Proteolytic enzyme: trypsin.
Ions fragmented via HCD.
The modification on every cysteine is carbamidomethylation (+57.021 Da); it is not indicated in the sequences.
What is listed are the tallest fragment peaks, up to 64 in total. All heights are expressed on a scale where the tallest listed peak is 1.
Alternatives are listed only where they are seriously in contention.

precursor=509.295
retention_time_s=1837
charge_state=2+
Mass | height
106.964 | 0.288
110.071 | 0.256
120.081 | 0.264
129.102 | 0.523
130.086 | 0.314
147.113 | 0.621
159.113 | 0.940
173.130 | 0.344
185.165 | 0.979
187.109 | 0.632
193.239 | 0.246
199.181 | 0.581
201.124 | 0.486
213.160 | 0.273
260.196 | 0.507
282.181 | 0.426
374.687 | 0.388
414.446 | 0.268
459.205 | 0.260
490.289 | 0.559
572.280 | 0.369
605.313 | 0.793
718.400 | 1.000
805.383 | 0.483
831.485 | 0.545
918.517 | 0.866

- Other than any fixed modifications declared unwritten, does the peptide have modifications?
  No, nothing to report.

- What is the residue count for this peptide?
  Length: 9 residues.

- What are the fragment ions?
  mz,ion
129.102,y1-H2O
130.086,y1-NH3
147.113,y1
159.113,a2
173.130,internal SL-CO
187.109,b2
201.124,internal SL
260.196,y2
282.181,b3-H2O
490.289,y4
605.313,y5
718.400,y6
831.485,y7
918.517,y8

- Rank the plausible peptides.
  VSLIDTEIK - 99%

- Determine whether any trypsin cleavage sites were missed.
  There are none.

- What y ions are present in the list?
  y1, y2, y4, y5, y6, y7 and y8.